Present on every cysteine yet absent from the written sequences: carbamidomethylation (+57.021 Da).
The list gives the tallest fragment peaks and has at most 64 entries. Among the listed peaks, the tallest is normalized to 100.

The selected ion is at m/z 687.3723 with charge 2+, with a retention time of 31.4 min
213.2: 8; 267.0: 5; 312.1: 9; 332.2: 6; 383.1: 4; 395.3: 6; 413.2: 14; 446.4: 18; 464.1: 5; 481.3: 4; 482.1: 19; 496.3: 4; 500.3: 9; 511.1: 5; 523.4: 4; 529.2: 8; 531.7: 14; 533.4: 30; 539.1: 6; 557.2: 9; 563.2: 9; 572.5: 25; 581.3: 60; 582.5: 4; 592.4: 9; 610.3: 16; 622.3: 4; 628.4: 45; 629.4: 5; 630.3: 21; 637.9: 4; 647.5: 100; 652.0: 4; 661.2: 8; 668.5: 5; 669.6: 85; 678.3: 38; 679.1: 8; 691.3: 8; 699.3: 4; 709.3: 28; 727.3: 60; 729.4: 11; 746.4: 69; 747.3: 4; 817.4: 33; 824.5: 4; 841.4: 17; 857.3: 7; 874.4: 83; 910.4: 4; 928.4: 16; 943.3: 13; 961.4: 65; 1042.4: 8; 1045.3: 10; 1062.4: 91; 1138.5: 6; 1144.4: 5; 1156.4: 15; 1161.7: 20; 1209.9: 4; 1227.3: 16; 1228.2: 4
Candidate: VLVTSGAVNSNNAK
Confidence: confident, 99%
Could also be: none found
Modified residues: none | Formula: C57H100N18O21 | Calculated mass: 1372.7310 Da | Precursor error: -0.7 ppm | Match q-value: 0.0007 | Protein: Aciniform spidroin 1A variant 1 (AcSp1A1, A0A8X6QUC5) | Precursor neutral mass: 1372.730 Da
Peak identities: y6+ at 647.5, y11+ at 1062.4, y9+ at 874.4, y7+ at 746.4, y10+ at 961.4, b8+ at 727.3, y12++ at 581.3, b7+ at 628.4, parent-H2O++ at 678.3, y8+ at 817.4, y5+ at 533.4, b8-H2O+ at 709.3, y6-NH3+ at 630.3, y12+ at 1161.7, b5-H2O+ at 482.1, y4+ at 446.4, b9+ at 841.4, b7-H2O+ at 610.3, b10+ at 928.4, b12+ at 1156.4, y11++ at 531.7, b4+ at 413.2, y7-NH3+ at 729.4, y11-NH3+ at 1045.3, b3+ at 312.1, b5+ at 500.3, b6+ at 557.2, a6+ at 529.2, b2+ at 213.2, b11+ at 1042.4, y9-NH3+ at 857.3, b6-H2O+ at 539.1, b4-H2O+ at 395.3, b12-H2O+ at 1138.5, y3+ at 332.2, b7+ isotope at 629.4, y12-NH3+ at 1144.4, b10-H2O+ at 910.4, y13++ at 637.9, b9-NH3+ at 824.5, y10++ at 481.3, a8+ at 699.3, y7+ isotope at 747.3

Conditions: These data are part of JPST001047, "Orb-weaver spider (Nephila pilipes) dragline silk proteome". Material from Nephila pilipes was analysed. Sample conditions: material: dragline silk. Cleaved with trypsin. Spectra from LTQ Orbitrap. Expect fragment mass errors of up to 0.5 m/z.